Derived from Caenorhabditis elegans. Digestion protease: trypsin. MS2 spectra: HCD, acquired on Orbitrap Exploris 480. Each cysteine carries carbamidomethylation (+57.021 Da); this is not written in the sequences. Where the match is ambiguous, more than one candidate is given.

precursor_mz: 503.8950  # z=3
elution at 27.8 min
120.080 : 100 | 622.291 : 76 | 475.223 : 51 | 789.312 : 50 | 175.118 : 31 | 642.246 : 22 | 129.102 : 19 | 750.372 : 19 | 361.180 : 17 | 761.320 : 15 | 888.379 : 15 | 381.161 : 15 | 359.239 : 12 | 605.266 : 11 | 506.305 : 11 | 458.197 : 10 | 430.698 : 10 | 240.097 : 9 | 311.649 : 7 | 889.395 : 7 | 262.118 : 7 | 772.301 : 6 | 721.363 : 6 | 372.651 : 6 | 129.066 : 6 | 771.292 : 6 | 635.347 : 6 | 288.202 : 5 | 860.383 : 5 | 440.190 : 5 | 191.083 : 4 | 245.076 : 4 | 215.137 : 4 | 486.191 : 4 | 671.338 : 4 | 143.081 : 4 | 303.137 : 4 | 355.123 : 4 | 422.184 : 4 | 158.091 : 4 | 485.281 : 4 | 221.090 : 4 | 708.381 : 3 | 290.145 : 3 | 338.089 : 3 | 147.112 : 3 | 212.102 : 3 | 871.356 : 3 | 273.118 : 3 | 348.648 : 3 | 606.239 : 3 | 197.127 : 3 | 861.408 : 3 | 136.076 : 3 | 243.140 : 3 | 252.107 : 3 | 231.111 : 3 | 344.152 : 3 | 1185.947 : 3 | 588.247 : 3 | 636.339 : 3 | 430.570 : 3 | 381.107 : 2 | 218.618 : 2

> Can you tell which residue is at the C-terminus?
Arginine, R.

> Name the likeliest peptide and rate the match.
STNHSDFVFNADR
Probability correct: 0.99
Also possible: nothing close

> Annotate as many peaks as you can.
imm. F	120.08
y1-NH3	158.09
y1	175.12
int(NH)	252.11
int(FN)	262.12
y2-NH3	273.12
y2	290.15
y5-NH3^2	303.14
y5^2	311.65
y3-NH3	344.15
y3	361.18
b4	440.19
y4-NH3	458.20
y4	475.22
y5-NH3	605.27
y5	622.29
b6	642.25
y6	721.36
a7	761.32
b7	789.31
a8	860.38
b8-NH3	871.36
b8	888.38

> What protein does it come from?
Phosphoribosyltransferase domain-containing protein (C47B2.2, Q9U3L5), residues 57 to 69.

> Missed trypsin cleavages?
It has none.

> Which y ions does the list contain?
y1, y2, y3, y4, y5 and y6.